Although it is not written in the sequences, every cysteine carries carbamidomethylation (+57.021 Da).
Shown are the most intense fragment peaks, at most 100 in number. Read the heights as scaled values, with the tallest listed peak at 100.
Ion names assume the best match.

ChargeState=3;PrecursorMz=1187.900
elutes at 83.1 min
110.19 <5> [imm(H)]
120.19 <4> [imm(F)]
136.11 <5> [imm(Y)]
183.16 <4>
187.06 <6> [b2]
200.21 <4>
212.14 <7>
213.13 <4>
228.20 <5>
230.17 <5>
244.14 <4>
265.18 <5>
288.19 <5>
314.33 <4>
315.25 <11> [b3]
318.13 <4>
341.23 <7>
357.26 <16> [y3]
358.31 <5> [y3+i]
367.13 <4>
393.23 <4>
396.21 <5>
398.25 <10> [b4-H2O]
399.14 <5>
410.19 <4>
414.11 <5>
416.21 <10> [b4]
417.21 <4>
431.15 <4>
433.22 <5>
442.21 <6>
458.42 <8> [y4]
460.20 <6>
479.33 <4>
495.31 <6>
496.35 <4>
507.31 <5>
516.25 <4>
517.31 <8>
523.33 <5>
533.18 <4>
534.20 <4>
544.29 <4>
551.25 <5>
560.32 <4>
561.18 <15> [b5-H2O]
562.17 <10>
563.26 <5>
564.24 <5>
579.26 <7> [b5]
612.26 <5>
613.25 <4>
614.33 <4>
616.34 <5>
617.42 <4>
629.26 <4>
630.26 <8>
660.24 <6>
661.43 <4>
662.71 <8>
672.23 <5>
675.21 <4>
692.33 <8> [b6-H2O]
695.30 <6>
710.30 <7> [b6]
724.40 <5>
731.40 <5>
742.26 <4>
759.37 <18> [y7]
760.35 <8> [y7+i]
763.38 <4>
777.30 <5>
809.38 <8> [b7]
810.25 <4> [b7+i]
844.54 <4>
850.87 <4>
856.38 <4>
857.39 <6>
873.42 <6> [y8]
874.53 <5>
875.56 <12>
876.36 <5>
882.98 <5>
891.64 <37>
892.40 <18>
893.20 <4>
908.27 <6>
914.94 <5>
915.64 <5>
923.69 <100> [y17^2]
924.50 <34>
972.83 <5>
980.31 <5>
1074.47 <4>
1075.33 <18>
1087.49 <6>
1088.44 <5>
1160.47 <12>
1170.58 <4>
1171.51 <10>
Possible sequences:
- GEQTYMVSENESTFIPPNTIHALENPGM[+15.9949]TPLK - probable, 90%
Formula: C155H241N39O53S2 | Calculated mass: 3560.6803 Da | Intensity explained: 34% | Observed mass: 3560.678 Da | Order taken from the database: G1-E2, S8-I15, P16-E24, P26-M28, P30-K32

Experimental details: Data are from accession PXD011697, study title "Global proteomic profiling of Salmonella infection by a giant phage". Recorded for this sample: organism: Salmonella enterica serovar Typhimurium; material: cells; medium: M9CA medium with glucose. The peptides result from digestion with trypsin. MS/MS acquired on Orbitrap Fusion Lumos. Low-resolution MS/MS; allow 0.5 m/z on fragment masses.